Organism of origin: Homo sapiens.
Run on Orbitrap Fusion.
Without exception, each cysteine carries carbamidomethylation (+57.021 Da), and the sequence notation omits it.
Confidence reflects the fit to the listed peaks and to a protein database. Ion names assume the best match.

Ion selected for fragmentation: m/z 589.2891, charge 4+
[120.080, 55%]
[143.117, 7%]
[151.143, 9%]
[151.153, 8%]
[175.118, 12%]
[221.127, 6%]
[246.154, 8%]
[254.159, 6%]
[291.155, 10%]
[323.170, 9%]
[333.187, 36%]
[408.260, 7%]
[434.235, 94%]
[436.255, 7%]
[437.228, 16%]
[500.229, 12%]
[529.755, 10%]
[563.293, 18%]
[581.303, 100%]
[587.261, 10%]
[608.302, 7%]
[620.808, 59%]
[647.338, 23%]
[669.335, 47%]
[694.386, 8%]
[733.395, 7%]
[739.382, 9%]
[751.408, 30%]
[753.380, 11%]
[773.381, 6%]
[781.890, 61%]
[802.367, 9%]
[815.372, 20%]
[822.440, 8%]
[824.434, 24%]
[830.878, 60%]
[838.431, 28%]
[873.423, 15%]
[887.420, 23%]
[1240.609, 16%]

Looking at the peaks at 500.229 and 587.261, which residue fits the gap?
Peak-to-peak difference 87.032; matches serine (S), residue mass 87.032.

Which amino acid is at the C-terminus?
Arginine, i.e. R.

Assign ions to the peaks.
175.118 (y1 +R), 246.154 (y2 +A), 333.187 (y3 +S), 434.235 (y4 +T), 581.303 (y5 +F), 291.155 (y5++), 694.386 (y6 +L), 751.408 (y7 +G), 822.440 (y8 +A), 254.159 (b2 +RP), 500.229 (b4 +MD), 587.261 (b5 +S), 815.372 (b7 +LD), 529.755 (b9++ +SR), 802.367 (b14++), 830.878 (b15++ +G), 887.420 (b16++ +L), 563.293 (y5-H2O), 733.395 (y7-H2O), 1240.609 (b11-H3PO4), 620.808 (b11-H3PO4++), 669.335 (b12-H3PO4++), 753.380 (b14-H3PO4++), 781.890 (b15-H3PO4++), 838.431 (b16-H3PO4++), 323.170 (int PPAG), 436.255 (int PPAGL), 120.080 (immonium F)

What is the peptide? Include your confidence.
RPMDSLDSRLS[Phospho]PPAGLFTSAR
Posterior probability: 85%
Close rivals: RPMDSLDS[Phospho]RLSPPAGLFTSAR 15%